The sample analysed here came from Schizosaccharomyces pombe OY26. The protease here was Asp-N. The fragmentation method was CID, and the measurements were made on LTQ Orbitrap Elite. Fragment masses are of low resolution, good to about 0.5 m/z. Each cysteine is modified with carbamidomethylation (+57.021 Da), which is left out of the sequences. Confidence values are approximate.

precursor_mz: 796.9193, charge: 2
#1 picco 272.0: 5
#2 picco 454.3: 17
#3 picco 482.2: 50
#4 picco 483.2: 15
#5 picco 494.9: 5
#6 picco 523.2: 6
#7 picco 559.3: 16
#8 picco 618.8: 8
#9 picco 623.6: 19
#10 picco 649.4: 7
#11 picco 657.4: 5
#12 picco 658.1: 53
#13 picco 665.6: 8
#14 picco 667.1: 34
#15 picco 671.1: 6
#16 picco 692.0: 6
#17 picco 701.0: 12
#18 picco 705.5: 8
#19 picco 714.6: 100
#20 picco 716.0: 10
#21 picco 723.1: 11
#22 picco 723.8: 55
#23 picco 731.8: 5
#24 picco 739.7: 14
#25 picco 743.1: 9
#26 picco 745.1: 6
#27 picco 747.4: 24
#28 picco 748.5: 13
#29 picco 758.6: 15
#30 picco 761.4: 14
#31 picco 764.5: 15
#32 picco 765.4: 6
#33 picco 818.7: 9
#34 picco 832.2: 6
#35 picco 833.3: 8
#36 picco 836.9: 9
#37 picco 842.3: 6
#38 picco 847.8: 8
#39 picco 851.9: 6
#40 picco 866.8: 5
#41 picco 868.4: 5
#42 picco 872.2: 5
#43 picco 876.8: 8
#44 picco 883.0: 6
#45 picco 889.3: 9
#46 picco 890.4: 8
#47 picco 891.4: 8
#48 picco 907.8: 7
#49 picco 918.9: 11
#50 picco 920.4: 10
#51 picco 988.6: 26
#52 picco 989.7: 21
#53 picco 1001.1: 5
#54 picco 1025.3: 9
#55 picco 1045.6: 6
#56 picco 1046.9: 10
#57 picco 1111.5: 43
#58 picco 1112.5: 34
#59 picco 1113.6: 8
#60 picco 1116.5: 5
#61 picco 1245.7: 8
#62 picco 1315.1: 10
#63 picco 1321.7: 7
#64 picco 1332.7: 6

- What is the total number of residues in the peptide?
  Residues: 15.

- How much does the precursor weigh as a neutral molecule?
  1591.824 Da, found by subtracting 1.00728 from the m/z and multiplying the difference by 2.

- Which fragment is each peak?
  1111.5: y11, 1321.7: y13, 739.7: y14^2, 272.0: b2, 482.2: b4, 889.3: b8, 988.6: b9, 1045.6: b10, 1116.5: b11, 1245.7: b12, 623.6: b12^2, 1332.7: b13, 667.1: b13^2, 723.8: b14^2, 454.3: a4, 747.4: a7, 483.2: b4 isotope, 989.7: b9 isotope, 1112.5: y11 isotope

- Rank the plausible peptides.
  #1 DRPIPPVNVGAESIE - 0.99

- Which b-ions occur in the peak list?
  b2, b4, b8, b9, b10, b11, b12, b13 and b14.